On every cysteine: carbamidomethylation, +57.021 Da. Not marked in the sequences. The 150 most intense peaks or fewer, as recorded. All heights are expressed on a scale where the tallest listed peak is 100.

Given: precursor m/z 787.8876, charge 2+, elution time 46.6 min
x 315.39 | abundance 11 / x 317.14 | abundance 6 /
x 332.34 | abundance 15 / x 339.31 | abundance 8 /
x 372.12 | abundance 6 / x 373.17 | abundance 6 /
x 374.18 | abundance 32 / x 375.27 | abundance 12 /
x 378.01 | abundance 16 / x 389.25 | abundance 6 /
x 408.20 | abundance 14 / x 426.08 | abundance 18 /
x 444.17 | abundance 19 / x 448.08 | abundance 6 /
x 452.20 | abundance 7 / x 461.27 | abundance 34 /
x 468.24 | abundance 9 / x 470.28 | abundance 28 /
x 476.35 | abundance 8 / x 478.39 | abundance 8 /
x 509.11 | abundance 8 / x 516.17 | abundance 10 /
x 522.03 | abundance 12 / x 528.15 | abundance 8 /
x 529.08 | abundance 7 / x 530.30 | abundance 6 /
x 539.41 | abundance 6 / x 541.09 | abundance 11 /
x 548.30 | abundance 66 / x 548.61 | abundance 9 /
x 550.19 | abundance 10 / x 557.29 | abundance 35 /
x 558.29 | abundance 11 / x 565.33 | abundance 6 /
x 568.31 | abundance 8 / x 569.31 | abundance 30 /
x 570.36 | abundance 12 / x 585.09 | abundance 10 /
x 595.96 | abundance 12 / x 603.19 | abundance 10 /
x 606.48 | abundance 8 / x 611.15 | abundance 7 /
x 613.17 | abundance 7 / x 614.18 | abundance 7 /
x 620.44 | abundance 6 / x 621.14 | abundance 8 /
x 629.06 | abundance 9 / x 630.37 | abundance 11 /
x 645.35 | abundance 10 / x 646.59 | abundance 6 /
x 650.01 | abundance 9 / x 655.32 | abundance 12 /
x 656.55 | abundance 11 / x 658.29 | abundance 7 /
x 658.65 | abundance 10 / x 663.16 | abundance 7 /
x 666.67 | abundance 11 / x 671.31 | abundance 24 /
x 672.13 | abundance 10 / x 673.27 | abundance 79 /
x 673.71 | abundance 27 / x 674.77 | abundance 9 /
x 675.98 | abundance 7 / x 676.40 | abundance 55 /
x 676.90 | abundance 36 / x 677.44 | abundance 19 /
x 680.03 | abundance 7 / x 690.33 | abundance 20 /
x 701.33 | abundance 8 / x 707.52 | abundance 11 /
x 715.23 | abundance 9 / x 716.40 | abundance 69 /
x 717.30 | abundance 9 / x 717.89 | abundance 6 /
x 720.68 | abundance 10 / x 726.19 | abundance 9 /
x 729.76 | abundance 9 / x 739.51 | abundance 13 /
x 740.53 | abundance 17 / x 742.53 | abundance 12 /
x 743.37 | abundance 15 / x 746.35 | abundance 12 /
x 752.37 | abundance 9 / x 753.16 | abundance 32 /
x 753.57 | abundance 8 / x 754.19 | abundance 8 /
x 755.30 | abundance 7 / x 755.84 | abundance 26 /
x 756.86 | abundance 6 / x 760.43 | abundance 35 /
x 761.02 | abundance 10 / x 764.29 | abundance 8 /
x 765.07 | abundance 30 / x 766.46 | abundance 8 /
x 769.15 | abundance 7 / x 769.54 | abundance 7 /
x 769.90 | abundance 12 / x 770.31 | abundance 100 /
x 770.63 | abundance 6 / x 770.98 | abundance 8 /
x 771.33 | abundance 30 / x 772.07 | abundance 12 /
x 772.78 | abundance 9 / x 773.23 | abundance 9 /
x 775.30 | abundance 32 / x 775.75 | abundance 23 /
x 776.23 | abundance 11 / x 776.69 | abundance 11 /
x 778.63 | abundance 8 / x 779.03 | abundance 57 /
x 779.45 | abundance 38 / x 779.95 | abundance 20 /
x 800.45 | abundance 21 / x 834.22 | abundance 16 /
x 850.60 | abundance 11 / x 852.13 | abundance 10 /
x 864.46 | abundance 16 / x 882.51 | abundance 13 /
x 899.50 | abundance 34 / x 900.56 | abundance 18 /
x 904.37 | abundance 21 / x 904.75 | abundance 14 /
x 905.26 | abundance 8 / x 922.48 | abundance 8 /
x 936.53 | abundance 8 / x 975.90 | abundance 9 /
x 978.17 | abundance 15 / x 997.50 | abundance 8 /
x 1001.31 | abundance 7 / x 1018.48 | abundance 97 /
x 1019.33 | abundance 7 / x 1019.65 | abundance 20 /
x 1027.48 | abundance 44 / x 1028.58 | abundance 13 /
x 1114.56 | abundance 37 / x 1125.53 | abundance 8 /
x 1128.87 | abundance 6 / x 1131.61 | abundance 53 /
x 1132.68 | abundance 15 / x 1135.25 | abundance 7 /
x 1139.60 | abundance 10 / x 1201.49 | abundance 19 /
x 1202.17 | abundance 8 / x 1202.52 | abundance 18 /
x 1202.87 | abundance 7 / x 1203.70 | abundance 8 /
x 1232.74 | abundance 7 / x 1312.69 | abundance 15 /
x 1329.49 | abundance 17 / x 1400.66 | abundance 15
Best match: ATEAALNEVQSSGAAR, probability 0.99
Elemental formula: C63H107N21O26 | Matched intensity: 32% | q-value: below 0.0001 | Protein: Uncharacterized protein (AB1Y20_002735, A0AB34JBN0) | Order taken from the database: T2-A4
Assignments:
y10	1018.48
y6	548.30
p-18^2+	779.03
y7	676.40
y11	1131.61
b10	1027.48
b11	1114.56
b6	557.29
y5	461.27
b9	899.50
y4	374.18
y8	775.30
b7	671.31
b8	800.45
y9	904.37
b5	444.17
b9 isotope	900.56
b15	1400.66
y11 isotope	1132.68
b10 isotope	1028.58
b6 isotope	558.29
b7 isotope	672.13
y15^2+	752.37
y7-18	658.29
y10 isotope	1019.33
b4	373.17
y3	317.14
b6-18	539.41

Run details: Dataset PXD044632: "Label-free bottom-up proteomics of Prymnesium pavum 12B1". Sample organism: Prymnesium parvum. Sample conditions: strain: 12B1; material: lyophilized cell pellet; extract: tryptic peptides (urea/SDS lysate). Digestion: trypsin. Fragmentation: CID; instrument: Orbitrap Fusion. MS2 resolution: low (0.5 m/z tolerance).